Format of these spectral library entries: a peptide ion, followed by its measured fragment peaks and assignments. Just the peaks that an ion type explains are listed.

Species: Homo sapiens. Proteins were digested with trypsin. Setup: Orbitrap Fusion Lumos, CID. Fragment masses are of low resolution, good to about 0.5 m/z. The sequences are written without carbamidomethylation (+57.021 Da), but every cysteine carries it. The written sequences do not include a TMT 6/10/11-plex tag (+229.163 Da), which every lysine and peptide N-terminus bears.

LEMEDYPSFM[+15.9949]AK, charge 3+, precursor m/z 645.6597
376.31(486) = y1+
447.35(464) = y2+
463.31(999) = y6++
594.45(406) = y3+
662.38(212) = b9-H2O++
735.96(145) = b10-H2O++
741.48(108) = y4+
744.90(394) = b10++
780.38(285) = b11++
847.52(266) = b5+
848.60(145) = b5+ M+1
925.56(139) = y6+
1010.58(887) = b6+
1011.53(80) = b6+ M+1
1194.65(90) = b8+
Estimated probability: 0.99

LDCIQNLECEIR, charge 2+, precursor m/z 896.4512
288.18(113) = y2+
315.27(49) = a1+
343.30(96) = b1+
458.28(631) = b2+
560.28(58) = y4-NH3+
577.32(300) = y4+
590.41(56) = a3+
618.41(201) = b3+
703.57(149) = a4+
706.40(99) = y5+
731.49(209) = b4+
819.39(105) = y6+
831.53(30) = a5+
859.55(290) = b5+
860.65(44) = b5+ M+1
887.85(290) = precursor-H2O++
916.46(35) = y7-NH3+
933.54(203) = y7+
973.57(240) = b6+
1044.60(74) = y8-NH3+
1058.72(33) = a7+
1061.57(255) = y8+
1062.45(29) = y8+ M+1
1086.70(228) = b7+
1174.77(154) = y9+
1198.64(33) = b8-NH3+
1215.69(496) = b8+
1216.56(52) = b8+ M+1
1317.62(80) = y10-NH3+
1334.70(999) = y10+
1335.74(73) = y10+ M+1
1375.74(70) = b9+
1432.62(39) = y11-NH3+
1449.72(446) = y11+
1450.67(40) = y11+ M+1
1476.73(39) = a10+
1487.75(51) = b10-NH3+
1504.79(421) = b10+
1617.83(174) = b11+
Estimated probability: 0.99

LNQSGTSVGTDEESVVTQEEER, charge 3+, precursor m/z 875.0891
433.25(112) = y3+
562.29(322) = y4+
585.38(74) = b3+
645.38(68) = b11++
672.38(100) = b4+ or y5-H2O+
690.40(305) = y5+
710.05(111) = b12++
729.51(67) = b5+
765.48(207) = b13-H2O++
774.54(542) = b13++
775.83(81) = y13++
791.41(999) = y6+
792.27(95) = y6+ M+1
804.39(65) = y14++
809.02(290) = b14-H2O++
818.08(75) = b14++
830.63(319) = b6+
858.41(720) = b15-H2O++
890.52(850) = y7+
891.67(75) = y7+ M+1
907.99(146) = b16-H2O++
917.21(952) = b16++
958.62(103) = b17-H2O++
967.58(290) = b17++ or y18-H2O++
989.58(190) = y8+
1016.65(705) = b8+
1017.75(69) = b8+ M+1
1076.58(266) = y9+
1096.08(290) = b19++
1160.63(69) = b20++
1174.62(128) = b10+
1205.65(78) = y10+
1547.73(73) = b13+
1832.90(84) = b16+
Estimated probability: 0.99